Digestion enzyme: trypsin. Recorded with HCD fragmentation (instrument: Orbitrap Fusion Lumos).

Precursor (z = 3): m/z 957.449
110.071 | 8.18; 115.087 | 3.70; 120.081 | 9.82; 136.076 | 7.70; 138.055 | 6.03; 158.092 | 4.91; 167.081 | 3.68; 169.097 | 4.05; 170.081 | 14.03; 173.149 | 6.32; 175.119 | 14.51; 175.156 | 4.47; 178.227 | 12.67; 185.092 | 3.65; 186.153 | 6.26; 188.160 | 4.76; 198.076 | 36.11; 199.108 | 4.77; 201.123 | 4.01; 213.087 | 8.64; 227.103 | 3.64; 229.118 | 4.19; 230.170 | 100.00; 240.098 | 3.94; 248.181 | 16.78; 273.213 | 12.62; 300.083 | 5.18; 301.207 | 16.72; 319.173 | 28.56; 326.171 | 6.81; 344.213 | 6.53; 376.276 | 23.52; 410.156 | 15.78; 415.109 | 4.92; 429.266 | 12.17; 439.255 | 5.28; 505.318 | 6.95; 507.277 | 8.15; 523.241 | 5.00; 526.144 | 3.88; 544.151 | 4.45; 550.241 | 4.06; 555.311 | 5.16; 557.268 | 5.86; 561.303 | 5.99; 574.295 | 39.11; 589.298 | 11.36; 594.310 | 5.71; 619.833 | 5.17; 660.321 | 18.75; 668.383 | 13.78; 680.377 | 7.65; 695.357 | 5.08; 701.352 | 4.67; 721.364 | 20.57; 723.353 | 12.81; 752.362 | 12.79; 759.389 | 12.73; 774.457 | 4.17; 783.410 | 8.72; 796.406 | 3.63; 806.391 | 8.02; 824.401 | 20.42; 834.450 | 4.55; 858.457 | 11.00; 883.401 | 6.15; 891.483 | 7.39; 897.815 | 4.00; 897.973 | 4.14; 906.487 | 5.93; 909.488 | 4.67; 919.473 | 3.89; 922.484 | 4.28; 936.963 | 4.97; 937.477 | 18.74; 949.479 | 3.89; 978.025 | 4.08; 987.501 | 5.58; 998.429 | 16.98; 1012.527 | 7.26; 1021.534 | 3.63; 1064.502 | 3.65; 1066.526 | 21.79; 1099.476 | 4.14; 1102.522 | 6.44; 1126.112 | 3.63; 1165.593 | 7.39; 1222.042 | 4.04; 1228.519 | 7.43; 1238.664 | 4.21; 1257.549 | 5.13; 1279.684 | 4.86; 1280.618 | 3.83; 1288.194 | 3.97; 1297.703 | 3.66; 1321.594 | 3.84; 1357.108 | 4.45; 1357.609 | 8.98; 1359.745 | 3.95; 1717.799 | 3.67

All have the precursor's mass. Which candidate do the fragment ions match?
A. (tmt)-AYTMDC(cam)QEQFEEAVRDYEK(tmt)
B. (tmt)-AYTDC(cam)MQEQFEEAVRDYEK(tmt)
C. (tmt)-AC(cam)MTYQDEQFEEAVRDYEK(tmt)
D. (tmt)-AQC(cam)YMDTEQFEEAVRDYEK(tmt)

(D)
The number of matched b and y ions is 10 for A, 10 for B, 10 for C and 16 for D.

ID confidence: almost certain, 99%
Peak labels: 120.081 F immonium; 136.076 Y immonium; 230.170 tag ion; 273.213 a1; 301.207 b1; 376.276 y1; 429.266 b2; 505.318 y2; 555.311 y7(2+); 561.303 a3; 589.298 b3; 619.833 y8(2+); 668.383 y3; 752.362 b4; 783.410 y4; 883.401 b5; 922.484 y5-17; 936.963 y13(2+); 998.429 b6; 1099.476 b7; 1228.519 b8; 1238.664 y8